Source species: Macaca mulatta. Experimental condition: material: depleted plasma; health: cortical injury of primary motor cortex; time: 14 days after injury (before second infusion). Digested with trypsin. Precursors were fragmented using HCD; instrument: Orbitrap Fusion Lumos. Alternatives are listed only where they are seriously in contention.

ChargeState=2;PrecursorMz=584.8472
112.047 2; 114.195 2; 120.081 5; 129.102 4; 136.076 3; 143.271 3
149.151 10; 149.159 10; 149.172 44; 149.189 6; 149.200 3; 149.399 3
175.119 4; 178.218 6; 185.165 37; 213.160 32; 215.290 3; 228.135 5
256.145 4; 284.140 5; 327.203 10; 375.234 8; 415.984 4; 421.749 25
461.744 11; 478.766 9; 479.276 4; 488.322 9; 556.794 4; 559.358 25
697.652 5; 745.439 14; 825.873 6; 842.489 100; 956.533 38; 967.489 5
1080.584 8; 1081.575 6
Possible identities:
  VLNPWALLSR (99%)
Mods: none; Formula: C55H89N15O13; Monoisotopic mass: 1167.6764 Da; Precursor mass error: +2.9 ppm; Intensity explained: 67%; Backbone bonds with an ion: 7 of 9; Order not shown by the fragments: V1-L2, L8-S9
Fragment matches: y1 = 175.119, a2 = 185.165, b2 = 213.160, int LN = 228.135, int PW-CO = 256.145, int PW = 284.140, b3 = 327.203, y3 = 375.234, y7++ = 421.749, y8++ = 478.766, y4 = 488.322, y5 = 559.358, y6 = 745.439, y7 = 842.489, y8 = 956.533